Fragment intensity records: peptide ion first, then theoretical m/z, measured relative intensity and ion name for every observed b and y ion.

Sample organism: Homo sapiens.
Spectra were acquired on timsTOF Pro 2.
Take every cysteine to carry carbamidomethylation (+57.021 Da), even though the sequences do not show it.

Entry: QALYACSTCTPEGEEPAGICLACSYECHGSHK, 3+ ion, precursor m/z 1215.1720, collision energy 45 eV
313.1870, 100 [b3]
476.2504, 93 [b4]
547.2875, 55 [b5]
725.3148, 41 [y6]
861.3633, 87 [y14++]
889.8740, 54 [y15++]
895.3978, 40 [b8]
973.9189, 59 [y17++]
1104.4528, 52 [y9]
1156.4762, 38 [b10]
1244.5199, 48 [y22++]
1264.4834, 45 [y10]
1335.5205, 48 [y11]
1375.0591, 57 [y24++]

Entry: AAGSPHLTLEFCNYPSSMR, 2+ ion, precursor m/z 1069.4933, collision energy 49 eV
521.2466, 85 [b6]
577.2762, 94 [y5]
634.3307, 100 [b7]
735.3784, 75 [b8]
740.3396, 42 [y6]
1161.4816, 36 [y9]
1290.5242, 43 [y10]
1504.6559, 92 [y12]

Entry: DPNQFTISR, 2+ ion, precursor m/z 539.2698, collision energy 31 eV
327.1299, 100 [b3]
375.2350, 32 [y3]
476.2827, 38 [y4]
602.2569, 31 [b5]
623.3511, 41 [y5]
751.4097, 17 [y6]
865.4526, 5 [y7]

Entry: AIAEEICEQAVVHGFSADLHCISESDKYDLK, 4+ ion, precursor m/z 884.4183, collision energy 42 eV
375.2238, 58 [y3]
385.2082, 48 [b4]
514.2507, 74 [b5]
538.2872, 56 [y4]
627.3348, 43 [b6]
666.3821, 46 [y5]
679.3188, 78 [y11++]
747.8483, 22 [y12++]
787.3655, 12 [b7]
804.3903, 62 [y13++]
868.4411, 62 [y7]
940.9384, 61 [y16++]
964.4464, 100 [b18++]
997.4836, 16 [y8]
1042.9833, 92 [y18++]
1044.4667, 51 [b9]
1084.5157, 73 [y9]
1111.5128, 60 [y19++]
1161.0470, 43 [y20++]
1197.5997, 36 [y10]
1246.0997, 96 [y22++]
1357.6304, 44 [y11]

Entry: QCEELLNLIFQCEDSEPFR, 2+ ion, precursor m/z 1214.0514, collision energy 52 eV
419.2401, 48 [y3]
660.2657, 44 [b5]
773.3498, 100 [b6]
879.3843, 43 [y7]
1039.4149, 69 [y8]
1167.4735, 41 [y9]
1314.5419, 17 [y10]
1427.6260, 52 [y11]

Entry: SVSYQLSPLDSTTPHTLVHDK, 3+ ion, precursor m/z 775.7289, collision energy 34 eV
524.2827, 100 [y9++]
678.3457, 31 [b6]
780.9045, 100 [y14++]
824.4205, 56 [y15++]
880.9625, 46 [y16++]
944.9918, 41 [y17++]
946.5105, 37 [y8]
1026.5234, 48 [y18++]
1047.5582, 52 [y9]
1070.0394, 93 [y19++]
1350.6648, 56 [y12]

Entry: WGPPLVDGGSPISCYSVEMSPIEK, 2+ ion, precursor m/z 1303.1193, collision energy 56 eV
486.2922, 100 [y4]
551.2977, 41 [b5]
573.3243, 52 [y5]
650.3661, 29 [b6]
704.3647, 37 [y6]
765.3930, 30 [b7]
833.4073, 59 [y7]
966.4680, 31 [b10]
1019.5078, 48 [y9]
1182.5710, 60 [y10]
1429.6338, 52 [y12]

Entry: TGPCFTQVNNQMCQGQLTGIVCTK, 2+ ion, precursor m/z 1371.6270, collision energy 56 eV
563.2283, 98 [b5]
677.3651, 77 [y6]
778.4128, 66 [y7]
792.3345, 100 [b7]
1076.5769, 73 [y10]
1247.5474, 29 [b11]

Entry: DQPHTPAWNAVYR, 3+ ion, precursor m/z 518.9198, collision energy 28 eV
478.2045, 100 [b4]
508.2878, 46 [y4]
622.3307, 51 [y5]
656.3333, 53 [y11++]
676.3049, 42 [b6]
1214.6066, 51 [y10]

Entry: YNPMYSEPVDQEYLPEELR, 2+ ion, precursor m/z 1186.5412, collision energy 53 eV
278.1135, 28 [b2]
417.2456, 9 [y3]
506.2068, 29 [b4]
643.3409, 100 [y5]
669.2701, 19 [b5]
756.3021, 20 [b6]
756.4250, 24 [y6]
885.3447, 16 [b7]
919.4883, 6 [y7]
1048.5310, 9 [y8]
1081.4659, 16 [b9]
1176.5895, 2 [y9]
1291.6165, 13 [y10]
1453.5940, 5 [b12]
1487.7377, 13 [y12]
1703.8123, 4 [y14]

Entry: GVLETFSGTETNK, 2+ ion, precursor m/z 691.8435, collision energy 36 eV
270.1812, 43 [b3]
362.2034, 100 [y3]
399.2238, 40 [b4]
491.2460, 19 [y4]
500.2715, 31 [b5]
592.2937, 33 [y5]
649.3151, 38 [y6]
736.3472, 52 [y7]
883.4156, 28 [y8]
984.4633, 21 [y9]
1113.5059, 50 [y10]
1226.5900, 21 [y11]
1236.5742, 18 [b12]

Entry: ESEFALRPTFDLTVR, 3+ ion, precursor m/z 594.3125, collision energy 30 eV
375.2350, 37 [y3]
488.3191, 21 [y4]
552.8116, 55 [y9++]
603.3461, 34 [y5]
609.3537, 100 [y10++]
644.8723, 47 [y11++]
718.4064, 45 [y12++]
750.4145, 22 [y6]
782.9277, 49 [y13++]
826.4437, 52 [y14++]
851.4622, 23 [y7]
948.5149, 19 [y8]

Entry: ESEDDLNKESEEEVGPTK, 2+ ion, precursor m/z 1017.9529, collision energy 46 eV
402.2347, 55 [y4]
501.3031, 97 [y5]
576.1784, 100 [b5]
759.3883, 60 [y7]
803.3054, 83 [b7]
1060.4429, 73 [b9]
1104.5055, 89 [y10]
1534.6028, 73 [b13]